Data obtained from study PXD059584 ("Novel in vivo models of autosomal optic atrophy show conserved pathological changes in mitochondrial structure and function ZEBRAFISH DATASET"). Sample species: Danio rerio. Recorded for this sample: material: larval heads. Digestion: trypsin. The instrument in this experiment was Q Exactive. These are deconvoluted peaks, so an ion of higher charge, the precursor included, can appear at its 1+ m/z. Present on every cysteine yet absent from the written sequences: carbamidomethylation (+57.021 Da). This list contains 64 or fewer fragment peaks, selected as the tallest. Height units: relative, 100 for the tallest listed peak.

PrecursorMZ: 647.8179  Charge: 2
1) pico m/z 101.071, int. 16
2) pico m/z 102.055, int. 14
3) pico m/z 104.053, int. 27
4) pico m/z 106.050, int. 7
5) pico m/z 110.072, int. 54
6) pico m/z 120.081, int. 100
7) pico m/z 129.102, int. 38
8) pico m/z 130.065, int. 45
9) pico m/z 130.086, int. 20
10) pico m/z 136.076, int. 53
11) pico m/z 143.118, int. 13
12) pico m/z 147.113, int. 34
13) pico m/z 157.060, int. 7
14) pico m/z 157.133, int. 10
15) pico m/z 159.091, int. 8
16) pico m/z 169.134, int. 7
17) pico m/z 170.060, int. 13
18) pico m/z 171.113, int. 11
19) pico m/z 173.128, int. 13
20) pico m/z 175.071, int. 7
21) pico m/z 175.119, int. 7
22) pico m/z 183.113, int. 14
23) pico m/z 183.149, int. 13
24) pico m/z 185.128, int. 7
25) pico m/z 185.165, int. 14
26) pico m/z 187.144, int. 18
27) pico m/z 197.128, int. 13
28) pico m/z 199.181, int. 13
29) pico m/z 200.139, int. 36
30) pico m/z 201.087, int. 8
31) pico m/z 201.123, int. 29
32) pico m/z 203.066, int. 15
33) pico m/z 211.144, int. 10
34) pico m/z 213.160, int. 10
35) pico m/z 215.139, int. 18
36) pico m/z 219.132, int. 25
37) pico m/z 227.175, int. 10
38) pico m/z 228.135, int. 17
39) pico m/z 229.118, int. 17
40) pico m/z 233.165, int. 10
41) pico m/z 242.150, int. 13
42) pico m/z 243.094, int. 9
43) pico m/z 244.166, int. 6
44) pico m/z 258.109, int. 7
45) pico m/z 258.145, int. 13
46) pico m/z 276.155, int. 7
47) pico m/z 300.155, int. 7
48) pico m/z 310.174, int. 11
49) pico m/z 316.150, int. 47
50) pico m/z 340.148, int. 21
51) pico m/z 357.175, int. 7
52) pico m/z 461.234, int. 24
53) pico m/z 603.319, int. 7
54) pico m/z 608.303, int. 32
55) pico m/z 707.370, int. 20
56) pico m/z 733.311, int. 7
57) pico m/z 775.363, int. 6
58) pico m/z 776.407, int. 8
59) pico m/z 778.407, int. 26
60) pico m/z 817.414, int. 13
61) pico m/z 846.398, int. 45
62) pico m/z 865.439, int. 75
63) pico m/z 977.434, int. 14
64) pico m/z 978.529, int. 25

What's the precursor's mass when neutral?
A neutral mass of 1293.621 Da follows from (m/z − 1.00728) × 2.

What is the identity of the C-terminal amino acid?
Serine, i.e. S.

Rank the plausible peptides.
IGAEEFQAMVLS [secure]

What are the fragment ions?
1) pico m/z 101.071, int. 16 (Q immonium)
2) pico m/z 102.055, int. 14 (E immonium)
3) pico m/z 104.053, int. 27 (M immonium)
4) pico m/z 106.050, int. 7 (y1)
5) pico m/z 110.072, int. 54 (?)
6) pico m/z 120.081, int. 100 (F immonium)
7) pico m/z 129.102, int. 38 (?)
8) pico m/z 130.065, int. 45 (?)
9) pico m/z 130.086, int. 20 (?)
10) pico m/z 136.076, int. 53 (?)
11) pico m/z 143.118, int. 13 (a2)
12) pico m/z 147.113, int. 34 (?)
13) pico m/z 157.060, int. 7 (?)
14) pico m/z 157.133, int. 10 (?)
15) pico m/z 159.091, int. 8 (?)
16) pico m/z 169.134, int. 7 (?)
17) pico m/z 170.060, int. 13 (?)
18) pico m/z 171.113, int. 11 (b2)
19) pico m/z 173.128, int. 13 (?)
20) pico m/z 175.071, int. 7 (?)
21) pico m/z 175.119, int. 7 (?)
22) pico m/z 183.113, int. 14 (?)
23) pico m/z 183.149, int. 13 (?)
24) pico m/z 185.128, int. 7 (?)
25) pico m/z 185.165, int. 14 (?)
26) pico m/z 187.144, int. 18 (?)
27) pico m/z 197.128, int. 13 (?)
28) pico m/z 199.181, int. 13 (?)
29) pico m/z 200.139, int. 36 (?)
30) pico m/z 201.087, int. 8 (?)
31) pico m/z 201.123, int. 29 (y2-H2O)
32) pico m/z 203.066, int. 15 (?)
33) pico m/z 211.144, int. 10 (?)
34) pico m/z 213.160, int. 10 (?)
35) pico m/z 215.139, int. 18 (?)
36) pico m/z 219.132, int. 25 (y2)
37) pico m/z 227.175, int. 10 (?)
38) pico m/z 228.135, int. 17 (?)
39) pico m/z 229.118, int. 17 (?)
40) pico m/z 233.165, int. 10 (?)
41) pico m/z 242.150, int. 13 (b3)
42) pico m/z 243.094, int. 9 (?)
43) pico m/z 244.166, int. 6 (?)
44) pico m/z 258.109, int. 7 (int(GAE))
45) pico m/z 258.145, int. 13 (?)
46) pico m/z 276.155, int. 7 (?)
47) pico m/z 300.155, int. 7 (?)
48) pico m/z 310.174, int. 11 (?)
49) pico m/z 316.150, int. 47 (?)
50) pico m/z 340.148, int. 21 (?)
51) pico m/z 357.175, int. 7 (?)
52) pico m/z 461.234, int. 24 (?)
53) pico m/z 603.319, int. 7 (?)
54) pico m/z 608.303, int. 32 (?)
55) pico m/z 707.370, int. 20 (?)
56) pico m/z 733.311, int. 7 (?)
57) pico m/z 775.363, int. 6 (b7)
58) pico m/z 776.407, int. 8 (?)
59) pico m/z 778.407, int. 26 (?)
60) pico m/z 817.414, int. 13 (?)
61) pico m/z 846.398, int. 45 (b8)
62) pico m/z 865.439, int. 75 (?)
63) pico m/z 977.434, int. 14 (b9)
64) pico m/z 978.529, int. 25 (?)

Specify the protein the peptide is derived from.
Parvalbumin (pvalb8, Q5U3P2), residues 98 to 109.

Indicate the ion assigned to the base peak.
For m/z 120.081, the assignment is F immonium: the immonium ion of phenylalanine.

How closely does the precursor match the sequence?
The calculated m/z equals 647.8210; accordingly, the error equals -4.8 ppm.